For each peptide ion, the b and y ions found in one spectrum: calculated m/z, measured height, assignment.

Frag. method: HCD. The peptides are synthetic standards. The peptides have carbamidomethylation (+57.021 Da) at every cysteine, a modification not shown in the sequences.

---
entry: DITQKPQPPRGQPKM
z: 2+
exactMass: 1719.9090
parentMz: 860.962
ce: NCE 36
peak_list:
  229.118: 28  # b(2)
  278.153: 2  # y(2)
  330.166: 13  # b(3)
  375.206: 8  # y(3)
  455.750: 2  # y(8)++
  458.225: 3  # b(4)
  560.286: 1  # y(5)
  568.306: 5  # y(10)++
  586.320: 1  # b(5)
  632.353: 8  # y(11)++
  673.862: 1  # b(12)++
  683.372: 3  # b(6)
  696.382: 2  # y(12)++
  716.387: 2  # y(6)
  722.389: 1  # b(13)++
  746.906: 4  # y(13)++
  786.436: 3  # b(14)++
  803.448: 2  # y(14)++
  811.431: 3  # b(7)
  813.440: 3  # y(7)
  910.493: 33  # y(8)
  1038.551: 3  # y(9)
  1135.604: 100  # y(10)
  1161.637: 1  # b(10)
  1263.699: 7  # y(11)
  1346.718: 2  # b(12)
  1391.758: 1  # y(12)

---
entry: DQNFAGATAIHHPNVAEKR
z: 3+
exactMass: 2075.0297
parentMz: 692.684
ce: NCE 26
peak_list:
  175.119: 7  # y(1)
  244.093: 26  # b(2)
  303.214: 6  # y(2)
  358.136: 19  # b(3)
  505.204: 9  # b(4)
  600.833: 4  # y(10)++
  636.352: 10  # y(11)++
  686.876: 18  # y(12)++
  722.394: 6  # y(13)++
  750.905: 69  # y(14)++
  786.424: 100  # y(15)++
  813.458: 12  # y(7)
  859.958: 39  # y(16)++
  887.419: 5  # b(17)++
  916.979: 61  # y(17)++
  950.517: 5  # y(8)

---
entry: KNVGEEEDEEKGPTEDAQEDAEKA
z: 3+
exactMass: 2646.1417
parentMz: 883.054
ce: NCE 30
peak_list:
  218.150: 100  # y(2)
  243.145: 16  # b(2)
  342.214: 35  # b(3)
  347.193: 17  # y(3)
  399.235: 6  # b(4)
  418.230: 25  # y(4)
  528.278: 16  # b(5)
  533.257: 24  # y(5)
  652.286: 12  # y(12)++
  657.320: 14  # b(6)
  662.299: 22  # y(6)
  672.799: 24  # b(12)++
  680.797: 18  # y(13)++
  744.844: 21  # y(14)++
  786.363: 13  # b(7)
  809.366: 17  # y(15)++
  836.371: 13  # b(15)++
  861.395: 30  # y(8)
  893.884: 36  # b(16)++
  901.390: 23  # b(8)
  929.403: 13  # b(17)++
  931.400: 14  # y(17)++
  976.422: 26  # y(9)
  993.432: 21  # b(18)++
  995.922: 9  # y(18)++
  1030.432: 16  # b(9)
  1057.953: 7  # b(19)++
  1060.443: 10  # y(19)++
  1105.464: 11  # y(10)
  1115.467: 29  # b(20)++
  1150.985: 17  # b(21)++
  1153.475: 37  # y(21)++
  1159.475: 32  # b(10)
  1203.009: 32  # y(22)++
  1206.512: 16  # y(11)
  1215.507: 28  # b(22)++
  1260.031: 16  # y(23)++
  1287.570: 16  # b(11)
  1303.565: 23  # y(12)
  1360.586: 34  # y(13)

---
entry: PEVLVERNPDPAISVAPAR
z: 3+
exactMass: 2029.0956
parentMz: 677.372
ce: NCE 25
peak_list:
  172.108: 1  # y(3)++
  175.119: 2  # y(1)
  207.627: 1  # y(4)++
  227.103: 56  # b(2)
  246.156: 1  # y(2)
  257.161: 1  # y(5)++
  300.677: 1  # y(6)++
  326.171: 45  # b(3)
  343.209: 11  # y(3)
  357.219: 3  # y(7)++
  412.237: 2  # b(7)++
  414.246: 23  # y(4)
  439.255: 19  # b(4)
  441.264: 52  # y(9)++
  469.259: 8  # b(8)++
  498.777: 1  # y(10)++
  513.314: 17  # y(5)
  517.785: 2  # b(9)++
  538.324: 9  # b(5)
  547.304: 6  # y(11)++
  575.299: 100  # b(10)++
  600.346: 62  # y(6)
  604.325: 1  # y(12)++
  623.825: 4  # b(11)++
  659.344: 40  # b(12)++
  667.366: 3  # b(6)
  682.376: 8  # y(13)++
  713.430: 24  # y(7)
  715.886: 15  # b(13)++
  746.897: 25  # y(14)++
  759.402: 6  # b(14)++
  784.468: 6  # y(8)
  796.431: 32  # y(15)++
  808.936: 1  # b(15)++
  823.467: 1  # b(7)
  844.454: 2  # b(16)++
  852.973: 35  # y(16)++
  881.520: 54  # y(9)
  902.507: 39  # y(17)++
  937.510: 6  # b(8)
  967.029: 10  # y(18)++
  996.547: 1  # y(10)
  1093.600: 2  # y(11)
  1149.590: 18  # b(10)
  1207.643: 1  # y(12)
  1317.680: 3  # b(12)
  1430.764: 1  # b(13)

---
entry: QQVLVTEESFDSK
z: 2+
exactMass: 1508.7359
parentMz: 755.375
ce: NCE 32
peak_list:
  147.113: 11  # y(1)
  234.145: 35  # y(2)
  257.124: 32  # b(2)
  349.172: 21  # y(3)
  356.193: 17  # b(3)
  469.277: 5  # b(4)
  496.240: 17  # y(4)
  583.272: 31  # y(5)
  712.315: 19  # y(6)
  841.357: 23  # y(7)
  942.405: 100  # y(8)
  1041.474: 59  # y(9)
  1154.558: 47  # y(10)
  1253.626: 28  # y(11)

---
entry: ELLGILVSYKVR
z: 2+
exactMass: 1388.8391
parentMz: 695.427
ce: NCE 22
peak_list:
  175.119: 13  # y(1)
  243.134: 32  # b(2)
  274.187: 9  # y(2)
  356.218: 13  # b(3)
  402.282: 5  # y(3)
  413.239: 30  # b(4)
  517.821: 29  # y(9)++
  526.324: 38  # b(5)
  565.346: 12  # y(4)
  574.364: 69  # y(10)++
  630.906: 8  # y(11)++
  639.408: 21  # b(6)
  652.378: 49  # y(5)
  738.476: 15  # b(7)
  751.446: 54  # y(6)
  825.508: 7  # b(8)
  864.530: 100  # y(7)
  977.614: 9  # y(8)
  1034.636: 43  # y(9)
  1147.720: 17  # y(10)
  1215.735: 5  # b(11)

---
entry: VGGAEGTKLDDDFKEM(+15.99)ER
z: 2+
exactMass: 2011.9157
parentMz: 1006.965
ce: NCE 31
peak_list:
  157.097: 11  # b(2)
  175.119: 65  # y(1)
  214.119: 42  # b(3)
  285.156: 31  # b(4)
  304.162: 18  # y(2)
  414.198: 24  # b(5)
  451.197: 20  # y(3)
  572.267: 27  # b(7)
  580.240: 29  # y(4)
  700.362: 47  # b(8)
  708.334: 14  # y(5)
  721.335: 27  # y(11)++
  771.859: 12  # y(12)++
  800.370: 71  # y(13)++
  813.446: 62  # b(9)
  855.388: 77  # b(16)++
  855.403: 77  # y(6)
  864.891: 42  # y(14)++
  900.409: 25  # y(15)++
  928.473: 76  # b(10)
  928.920: 41  # y(16)++
  957.431: 82  # y(17)++
  970.430: 60  # y(7)
  1043.500: 64  # b(11)
  1085.457: 62  # y(8)
  1158.527: 56  # b(12)
  1200.484: 90  # y(9)
  1313.568: 100  # y(10)
  1441.663: 46  # y(11)
  1542.710: 13  # y(12)
  1562.733: 12  # b(15)
  1599.732: 25  # y(13)

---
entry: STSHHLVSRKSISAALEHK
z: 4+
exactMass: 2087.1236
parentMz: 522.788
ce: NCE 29
peak_list:
  147.113: 100  # y(1)
  189.087: 20  # b(2)
  207.111: 5  # y(3)++
  263.653: 8  # y(4)++
  284.172: 26  # y(2)
  299.171: 16  # y(5)++
  334.690: 8  # y(6)++
  378.206: 7  # y(7)++
  413.214: 12  # y(3)
  445.249: 16  # b(12)+++
  474.260: 12  # b(13)+++
  478.264: 11  # y(9)++
  497.939: 23  # b(14)+++
  521.618: 19  # b(15)+++
  559.325: 34  # y(15)+++
  567.312: 11  # b(10)++
  597.336: 35  # y(5)
  602.327: 19  # b(17)+++
  605.011: 26  # y(16)+++
  634.022: 98  # y(17)+++
  648.013: 28  # b(18)+++
  667.370: 22  # b(12)++
  667.704: 19  # y(18)+++
  668.373: 33  # y(6)
  710.886: 11  # b(13)++
  746.405: 19  # b(14)++
  755.405: 23  # y(7)
  769.954: 13  # y(14)++
  781.924: 14  # b(15)++
  838.466: 20  # b(16)++
  838.484: 20  # y(15)++
  902.987: 10  # b(17)++